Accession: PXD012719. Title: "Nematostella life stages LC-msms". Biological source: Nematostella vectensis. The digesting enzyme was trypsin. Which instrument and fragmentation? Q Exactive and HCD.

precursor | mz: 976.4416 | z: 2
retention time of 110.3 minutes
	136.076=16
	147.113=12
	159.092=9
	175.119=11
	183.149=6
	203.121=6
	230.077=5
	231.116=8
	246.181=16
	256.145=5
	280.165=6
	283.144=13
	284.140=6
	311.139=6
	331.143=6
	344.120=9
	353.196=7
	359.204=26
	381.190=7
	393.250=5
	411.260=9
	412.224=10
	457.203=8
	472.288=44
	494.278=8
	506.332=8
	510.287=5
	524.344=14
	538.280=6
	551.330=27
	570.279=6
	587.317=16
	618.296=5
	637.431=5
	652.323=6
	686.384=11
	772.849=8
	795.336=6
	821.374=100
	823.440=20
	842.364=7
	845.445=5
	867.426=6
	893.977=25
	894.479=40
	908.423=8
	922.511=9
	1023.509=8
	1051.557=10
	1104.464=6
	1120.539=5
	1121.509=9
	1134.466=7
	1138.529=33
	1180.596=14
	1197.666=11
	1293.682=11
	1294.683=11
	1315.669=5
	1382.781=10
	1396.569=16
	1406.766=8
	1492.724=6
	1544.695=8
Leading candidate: YFPPGNFEAEYEFDVK (good)
Calculated mass: 1950.8676 Da
From protein: SCP domain-containing protein (NEMVEDRAFT_v1g243143, A7S659)
Location: 154-169
Observed mass: 1950.869 Da
Marked peaks: 136.076 is imm Y; 147.113 is y1; 246.181 is y2; 283.144 is a2; 311.139 is b2; 772.849 is y13++; 821.374 is y14++; 1544.695 is y13